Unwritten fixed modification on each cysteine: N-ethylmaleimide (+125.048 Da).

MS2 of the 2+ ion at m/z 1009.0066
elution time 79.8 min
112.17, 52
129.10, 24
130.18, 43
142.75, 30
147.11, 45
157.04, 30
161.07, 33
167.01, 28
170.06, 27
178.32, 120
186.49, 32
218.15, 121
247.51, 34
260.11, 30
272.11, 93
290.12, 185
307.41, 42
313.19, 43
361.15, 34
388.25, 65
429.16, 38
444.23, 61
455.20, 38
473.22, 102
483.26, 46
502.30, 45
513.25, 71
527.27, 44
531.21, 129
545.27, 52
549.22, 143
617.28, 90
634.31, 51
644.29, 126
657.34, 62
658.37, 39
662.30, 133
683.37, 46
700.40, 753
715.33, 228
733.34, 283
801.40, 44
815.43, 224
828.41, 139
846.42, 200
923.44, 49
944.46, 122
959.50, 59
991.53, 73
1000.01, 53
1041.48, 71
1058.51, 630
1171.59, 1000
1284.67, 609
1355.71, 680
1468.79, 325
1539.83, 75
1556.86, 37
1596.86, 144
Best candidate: GMTMGALAIINEDPTNGIAK
ID confidence: confident
Mods: none; Molecular formula: C85H145N23O29S2; Measured neutral mass: 2015.999 Da; Residues the ladder does not order: G1-T3, P14-T15, G17-I18
What each peak is: 129.10 -> y1-H2O | 147.11 -> y1 | 161.07 -> a2 | 218.15 -> y2 | 260.11 -> int(MGA) | 272.11 -> b3-H2O | 290.12 -> b3 | 313.19 -> int(GALA) | 361.15 -> int(TMGA) | 388.25 -> y4 | 483.26 -> int(PTNGI) | 502.30 -> y5 | 531.21 -> b6-H2O | 549.22 -> b6 | 644.29 -> b7-H2O | 662.30 -> b7 | 683.37 -> y7-NH3 | 700.40 -> y7 | 715.33 -> b8-H2O | 733.34 -> b8 | 815.43 -> y8 | 828.41 -> b9-H2O | 846.42 -> b9 | 944.46 -> y9 | 959.50 -> b10 | 1000.01 -> parent-H2O^2 | 1041.48 -> y10-NH3 | 1058.51 -> y10 | 1171.59 -> y11 | 1284.67 -> y12 | 1355.71 -> y13 | 1468.79 -> y14 | 1539.83 -> y15 | 1596.86 -> y16

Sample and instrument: Organisms in this study: Yarrowia lipolytica and Rhodotorula toruloides. Conditions of this sample: strain: IFO0880; material: cells; method: label-free data-dependent acquisition, Orbitrap Fusion Lumos. Enzyme used for proteolysis: trypsin. Ions fragmented via HCD.